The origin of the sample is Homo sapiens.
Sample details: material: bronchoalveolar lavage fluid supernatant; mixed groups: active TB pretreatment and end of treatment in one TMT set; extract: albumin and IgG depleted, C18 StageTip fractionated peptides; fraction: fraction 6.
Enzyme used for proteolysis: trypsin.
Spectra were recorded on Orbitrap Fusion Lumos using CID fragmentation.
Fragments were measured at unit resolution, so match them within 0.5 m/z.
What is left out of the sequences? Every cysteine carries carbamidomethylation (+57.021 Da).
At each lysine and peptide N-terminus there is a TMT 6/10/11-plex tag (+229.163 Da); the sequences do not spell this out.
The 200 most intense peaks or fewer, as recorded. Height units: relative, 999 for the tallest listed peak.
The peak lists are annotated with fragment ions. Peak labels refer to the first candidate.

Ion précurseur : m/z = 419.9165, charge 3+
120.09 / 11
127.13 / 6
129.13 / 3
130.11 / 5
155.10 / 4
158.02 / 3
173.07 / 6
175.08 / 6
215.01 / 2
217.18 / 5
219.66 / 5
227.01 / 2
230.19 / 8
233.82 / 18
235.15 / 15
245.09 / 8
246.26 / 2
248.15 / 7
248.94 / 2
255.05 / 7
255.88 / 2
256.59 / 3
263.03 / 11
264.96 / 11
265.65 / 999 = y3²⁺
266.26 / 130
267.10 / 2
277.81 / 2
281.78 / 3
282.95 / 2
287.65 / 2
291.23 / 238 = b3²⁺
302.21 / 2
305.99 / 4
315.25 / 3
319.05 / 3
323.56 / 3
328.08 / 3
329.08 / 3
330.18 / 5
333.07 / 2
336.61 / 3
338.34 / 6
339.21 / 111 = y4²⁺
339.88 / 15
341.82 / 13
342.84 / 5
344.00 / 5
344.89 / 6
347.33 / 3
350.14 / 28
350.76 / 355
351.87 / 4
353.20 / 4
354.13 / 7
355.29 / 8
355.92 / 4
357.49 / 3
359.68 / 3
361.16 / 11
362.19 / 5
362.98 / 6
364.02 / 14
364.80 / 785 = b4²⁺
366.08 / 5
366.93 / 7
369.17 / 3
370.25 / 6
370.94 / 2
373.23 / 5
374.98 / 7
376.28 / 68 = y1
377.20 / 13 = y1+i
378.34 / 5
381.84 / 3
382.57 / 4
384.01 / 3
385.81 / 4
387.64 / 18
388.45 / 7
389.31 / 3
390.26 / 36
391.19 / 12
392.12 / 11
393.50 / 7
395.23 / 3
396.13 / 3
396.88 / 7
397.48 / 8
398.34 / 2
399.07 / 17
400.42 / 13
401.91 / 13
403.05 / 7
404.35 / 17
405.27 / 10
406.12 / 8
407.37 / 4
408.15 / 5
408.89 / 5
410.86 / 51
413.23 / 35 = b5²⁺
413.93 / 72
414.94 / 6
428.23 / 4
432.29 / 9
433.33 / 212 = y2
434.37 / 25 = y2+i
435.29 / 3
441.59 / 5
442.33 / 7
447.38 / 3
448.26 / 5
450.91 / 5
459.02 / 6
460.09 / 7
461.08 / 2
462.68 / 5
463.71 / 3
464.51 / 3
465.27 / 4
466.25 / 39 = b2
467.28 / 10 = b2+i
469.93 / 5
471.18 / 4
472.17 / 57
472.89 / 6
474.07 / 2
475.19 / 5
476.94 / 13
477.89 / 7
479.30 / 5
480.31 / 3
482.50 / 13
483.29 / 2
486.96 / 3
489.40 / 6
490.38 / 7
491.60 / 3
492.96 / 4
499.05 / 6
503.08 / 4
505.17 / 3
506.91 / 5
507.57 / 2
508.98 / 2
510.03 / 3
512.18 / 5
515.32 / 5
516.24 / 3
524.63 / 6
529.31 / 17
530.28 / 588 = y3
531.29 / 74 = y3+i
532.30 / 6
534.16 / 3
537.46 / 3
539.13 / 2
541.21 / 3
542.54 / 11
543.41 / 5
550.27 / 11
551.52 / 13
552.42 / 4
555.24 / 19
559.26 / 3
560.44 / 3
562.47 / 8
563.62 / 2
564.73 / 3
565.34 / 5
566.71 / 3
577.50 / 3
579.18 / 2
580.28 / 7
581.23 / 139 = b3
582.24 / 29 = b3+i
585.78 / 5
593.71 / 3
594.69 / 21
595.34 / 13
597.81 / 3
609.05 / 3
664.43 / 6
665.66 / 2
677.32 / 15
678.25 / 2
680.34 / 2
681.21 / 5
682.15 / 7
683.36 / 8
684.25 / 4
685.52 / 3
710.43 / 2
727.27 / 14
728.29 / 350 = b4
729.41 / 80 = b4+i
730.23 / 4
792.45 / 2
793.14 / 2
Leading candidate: VHDFPGK (0.99)
Modified residues: only the fixed ones
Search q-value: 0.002
Species: Homo sapiens
Observed mass: 1256.728 Da